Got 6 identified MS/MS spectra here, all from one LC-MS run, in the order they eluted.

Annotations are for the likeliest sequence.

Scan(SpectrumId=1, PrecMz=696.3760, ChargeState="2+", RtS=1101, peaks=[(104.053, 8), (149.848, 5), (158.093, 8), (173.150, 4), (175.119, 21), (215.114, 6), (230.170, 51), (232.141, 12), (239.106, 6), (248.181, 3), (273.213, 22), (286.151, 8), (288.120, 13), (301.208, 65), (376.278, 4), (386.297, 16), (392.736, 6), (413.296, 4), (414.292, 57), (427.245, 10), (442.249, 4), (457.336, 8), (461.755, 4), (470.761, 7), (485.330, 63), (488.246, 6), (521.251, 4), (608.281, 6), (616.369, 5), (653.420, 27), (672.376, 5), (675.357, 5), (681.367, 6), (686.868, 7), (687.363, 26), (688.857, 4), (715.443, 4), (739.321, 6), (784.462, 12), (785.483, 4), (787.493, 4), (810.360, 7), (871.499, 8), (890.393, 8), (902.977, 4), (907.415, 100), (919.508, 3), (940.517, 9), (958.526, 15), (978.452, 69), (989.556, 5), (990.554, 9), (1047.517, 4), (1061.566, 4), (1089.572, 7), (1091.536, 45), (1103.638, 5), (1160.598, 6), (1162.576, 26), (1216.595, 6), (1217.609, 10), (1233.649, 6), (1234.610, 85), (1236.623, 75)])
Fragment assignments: y1 at 175.119; y2 at 232.141; y5 at 521.251; y6 at 608.281; y7 at 739.321; y8 at 810.360; y9 at 907.415; y10 at 978.452; y11 at 1091.536; b1 at 301.208; b2 at 414.292; b3 at 485.330; b5 at 653.420; b6 at 784.462; b7 at 871.499; b8 at 958.526; b9 at 1089.572; b10 at 1160.598; y1-NH3 at 158.093; y2-NH3 at 215.114; y3-NH3 at 286.151; y9-NH3 at 890.393; b8-H2O at 940.517; a1 at 273.213; a2 at 386.297; a3 at 457.336; a9 at 1061.566; precursor-H2O^2 at 687.363; Imm-M at 104.053; whole tag at 230.170
Suggested sequence: (tmt)-AIAPAMSSMAGR
Probability: 0.90
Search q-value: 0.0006 | Observed mass: 1390.737 Da

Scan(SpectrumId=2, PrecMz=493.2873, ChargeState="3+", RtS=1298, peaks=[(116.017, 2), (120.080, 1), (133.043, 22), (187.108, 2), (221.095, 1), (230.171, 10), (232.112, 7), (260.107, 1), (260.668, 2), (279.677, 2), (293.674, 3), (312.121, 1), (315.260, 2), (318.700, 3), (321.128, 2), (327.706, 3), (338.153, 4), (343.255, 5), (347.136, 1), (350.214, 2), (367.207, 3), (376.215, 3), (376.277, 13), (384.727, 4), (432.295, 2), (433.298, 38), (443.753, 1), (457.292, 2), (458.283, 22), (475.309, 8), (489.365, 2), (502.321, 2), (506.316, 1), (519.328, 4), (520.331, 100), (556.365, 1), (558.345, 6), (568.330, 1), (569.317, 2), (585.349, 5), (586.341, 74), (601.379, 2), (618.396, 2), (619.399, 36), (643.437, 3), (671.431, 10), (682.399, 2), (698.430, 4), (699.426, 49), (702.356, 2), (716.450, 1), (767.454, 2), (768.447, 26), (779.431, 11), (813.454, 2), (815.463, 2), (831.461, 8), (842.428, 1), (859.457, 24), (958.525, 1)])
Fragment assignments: y1 at 376.277; y2 at 433.298; y3 at 520.331; y3^2 at 260.668; y4 at 619.399; y5 at 779.431; b1 at 343.255; b2 at 458.283; b3 at 586.341; b4 at 699.426; b5 at 859.457; b6 at 958.525; y3-H2O at 502.321; b3-H2O at 568.330; b3-NH3 at 569.317; b4-NH3 at 682.399; b5-NH3 at 842.428; a1 at 315.260; a3 at 558.345; a4 at 671.431; a5 at 831.461; internal VS at 187.108; internal C(cam)V-CO at 232.112; internal C(cam)V at 260.107; internal C(cam)VS at 347.136; Imm-C(cam) at 133.043; whole tag at 230.171
Suggested sequence: (tmt)-LN(deam)QLC(cam)VSGK(tmt)
Probability: 0.99
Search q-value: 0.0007 | Taxon: Chlamydomonas reinhardtii | Observed mass: 1476.840 Da

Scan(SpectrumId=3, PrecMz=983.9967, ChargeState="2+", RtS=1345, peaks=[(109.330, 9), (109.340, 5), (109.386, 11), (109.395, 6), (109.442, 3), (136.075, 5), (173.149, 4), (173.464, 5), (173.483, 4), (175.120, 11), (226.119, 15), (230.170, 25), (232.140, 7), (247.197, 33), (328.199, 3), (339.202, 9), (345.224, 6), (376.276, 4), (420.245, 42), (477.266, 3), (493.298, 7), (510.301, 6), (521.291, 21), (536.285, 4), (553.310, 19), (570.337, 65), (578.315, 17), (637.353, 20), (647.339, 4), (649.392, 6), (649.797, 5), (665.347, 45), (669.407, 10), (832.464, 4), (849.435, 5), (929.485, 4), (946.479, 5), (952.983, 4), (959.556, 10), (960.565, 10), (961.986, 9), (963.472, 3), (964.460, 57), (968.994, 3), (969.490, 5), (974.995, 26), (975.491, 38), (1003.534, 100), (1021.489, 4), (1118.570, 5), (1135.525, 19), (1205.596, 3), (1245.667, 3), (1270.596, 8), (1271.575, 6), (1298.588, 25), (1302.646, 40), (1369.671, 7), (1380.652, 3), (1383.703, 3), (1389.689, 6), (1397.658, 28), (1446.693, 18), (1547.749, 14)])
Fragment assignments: y1 at 175.120; y2 at 232.140; y3 at 345.224; y5 at 570.337; y6 at 669.407; y7 at 832.464; y9 at 1003.534; y10 at 1118.570; y11 at 1205.596; y12 at 1302.646; y13 at 1389.689; y14 at 1446.693; y15 at 1547.749; b1 at 420.245; b2 at 521.291; b3 at 578.315; b4 at 665.347; b6 at 849.435; b7 at 964.460; b8 at 1021.489; b9 at 1135.525; b10 at 1298.588; b11 at 1397.658; y3-NH3 at 328.199; y5-NH3 at 553.310; y8-NH3 at 929.485; b4-H2O at 647.339; a2 at 493.298; a4 at 637.353; a10 at 1270.596; precursor-H2O^2 at 974.995; precursor-NH3^2 at 975.491; internal PQ at 226.119; internal PQL at 339.202; Imm-Y at 136.075; whole tag at 230.170
Suggested sequence: (tmt)-W(kyn)TGSPSDGNYVPQLGR
Probability: 0.90
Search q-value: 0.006 | Taxon: Chlamydomonas reinhardtii | Observed mass: 1965.979 Da

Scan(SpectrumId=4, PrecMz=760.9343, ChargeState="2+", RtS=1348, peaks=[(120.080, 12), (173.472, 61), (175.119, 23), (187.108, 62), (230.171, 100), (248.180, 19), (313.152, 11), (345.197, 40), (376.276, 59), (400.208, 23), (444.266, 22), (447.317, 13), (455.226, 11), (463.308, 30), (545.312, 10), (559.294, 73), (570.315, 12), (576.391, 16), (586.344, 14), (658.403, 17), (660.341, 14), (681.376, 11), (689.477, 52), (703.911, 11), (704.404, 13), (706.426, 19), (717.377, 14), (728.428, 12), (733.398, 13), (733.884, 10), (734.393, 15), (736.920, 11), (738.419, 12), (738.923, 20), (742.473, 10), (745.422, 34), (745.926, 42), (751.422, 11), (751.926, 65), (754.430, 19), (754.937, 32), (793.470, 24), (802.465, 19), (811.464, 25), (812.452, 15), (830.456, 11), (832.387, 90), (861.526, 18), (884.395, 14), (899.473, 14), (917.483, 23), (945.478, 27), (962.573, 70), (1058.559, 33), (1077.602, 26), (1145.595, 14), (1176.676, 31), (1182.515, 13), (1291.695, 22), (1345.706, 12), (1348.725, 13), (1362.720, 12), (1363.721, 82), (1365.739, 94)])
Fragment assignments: y1 at 376.276; y2 at 463.308; y3 at 576.391; y4 at 689.477; y6 at 861.526; y7 at 962.573; y8 at 1077.602; y9 at 1176.676; b1 at 345.197; b2 at 444.266; b3 at 559.294; b4 at 660.341; b6 at 832.387; b7 at 945.478; b8 at 1058.559; b9 at 1145.595; a7 at 917.483; precursor-H2O^2 at 751.926; whole tag at 230.171
Suggested sequence: (tmt)-DVDTGDLLSK(tmt)
Probability: 0.99
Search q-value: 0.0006 | Taxon: Chlamydomonas reinhardtii | Observed mass: 1519.854 Da

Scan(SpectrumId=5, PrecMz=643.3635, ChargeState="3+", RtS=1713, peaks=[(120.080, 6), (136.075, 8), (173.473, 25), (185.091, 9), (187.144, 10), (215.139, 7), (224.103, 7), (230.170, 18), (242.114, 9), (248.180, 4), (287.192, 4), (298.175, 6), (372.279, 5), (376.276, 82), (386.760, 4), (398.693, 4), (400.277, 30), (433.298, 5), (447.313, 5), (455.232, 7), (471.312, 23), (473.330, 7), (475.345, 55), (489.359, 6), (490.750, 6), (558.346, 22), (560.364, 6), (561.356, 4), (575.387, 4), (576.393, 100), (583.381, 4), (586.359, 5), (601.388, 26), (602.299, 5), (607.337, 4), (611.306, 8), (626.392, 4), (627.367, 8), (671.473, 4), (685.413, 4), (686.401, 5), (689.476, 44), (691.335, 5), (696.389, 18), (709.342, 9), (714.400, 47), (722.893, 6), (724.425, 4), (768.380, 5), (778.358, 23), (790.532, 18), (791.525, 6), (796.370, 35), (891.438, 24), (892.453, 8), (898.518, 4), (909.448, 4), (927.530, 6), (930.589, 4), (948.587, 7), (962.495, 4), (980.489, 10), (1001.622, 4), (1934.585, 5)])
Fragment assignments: y1 at 376.276; y2 at 475.345; y3 at 576.393; y4 at 689.476; y5 at 790.532; y7 at 948.587; b1 at 287.192; b2 at 400.277; b3 at 471.312; b4 at 558.346; b5 at 709.342; b6 at 796.370; b7 at 909.448; b8 at 980.489; y4-H2O at 671.473; y5-H2O^2 at 386.760; y7-H2O at 930.589; y8-H2O at 1001.622; b5-H2O at 691.335; b6-H2O at 778.358; b7-H2O at 891.438; a2 at 372.279; a6 at 768.380; internal TL-CO at 187.144; internal TL at 215.139; whole tag at 230.170
Suggested sequence: (tmt)-GLASC(triox)SLAGTTLTVK(tmt)
Probability: 0.90
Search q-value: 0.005 | Observed mass: 1927.069 Da

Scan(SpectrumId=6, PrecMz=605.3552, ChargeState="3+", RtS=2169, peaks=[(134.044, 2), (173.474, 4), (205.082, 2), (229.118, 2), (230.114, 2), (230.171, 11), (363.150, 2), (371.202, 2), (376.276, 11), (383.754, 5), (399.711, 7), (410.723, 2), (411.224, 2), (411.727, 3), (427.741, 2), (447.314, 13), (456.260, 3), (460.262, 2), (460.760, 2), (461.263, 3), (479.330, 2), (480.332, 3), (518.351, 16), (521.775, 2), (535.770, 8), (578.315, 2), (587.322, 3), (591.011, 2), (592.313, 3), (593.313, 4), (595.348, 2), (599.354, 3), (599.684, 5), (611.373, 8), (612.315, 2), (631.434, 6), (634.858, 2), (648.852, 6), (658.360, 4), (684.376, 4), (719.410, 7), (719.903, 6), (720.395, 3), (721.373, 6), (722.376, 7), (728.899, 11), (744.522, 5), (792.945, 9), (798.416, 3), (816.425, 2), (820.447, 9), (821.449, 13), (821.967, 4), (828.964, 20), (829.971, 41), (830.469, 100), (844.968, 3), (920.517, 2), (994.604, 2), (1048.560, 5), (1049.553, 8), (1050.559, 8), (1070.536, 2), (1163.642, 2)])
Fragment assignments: y1 at 376.276; y2 at 447.314; y3 at 518.351; y4 at 631.434; y5 at 744.522; y7 at 994.604; y9^2 at 611.373; y11^2 at 719.410; b3 at 593.313; b4 at 721.373; b5 at 820.447; b7 at 1070.536; precursor-H2O^3 at 599.354; precursor-NH3^3 at 599.684; whole tag at 230.171
Suggested sequence: (tmt)-FSEQVVELLAAK(tmt) with a sodium ion in place of a proton (+21.982 Da); the site is not settled
Probability: 0.90
Taxon: Chlamydomonas reinhardtii | Observed mass: 1813.044 Da

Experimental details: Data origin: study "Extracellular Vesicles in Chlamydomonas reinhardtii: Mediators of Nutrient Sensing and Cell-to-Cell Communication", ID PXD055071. The specimen is from Chlamydomonas reinhardtii. Recorded for this sample: material: extracellular vesicles from culture medium. Cleavage enzyme: trypsin. The spectra come from Orbitrap Fusion, and fragmentation was by HCD.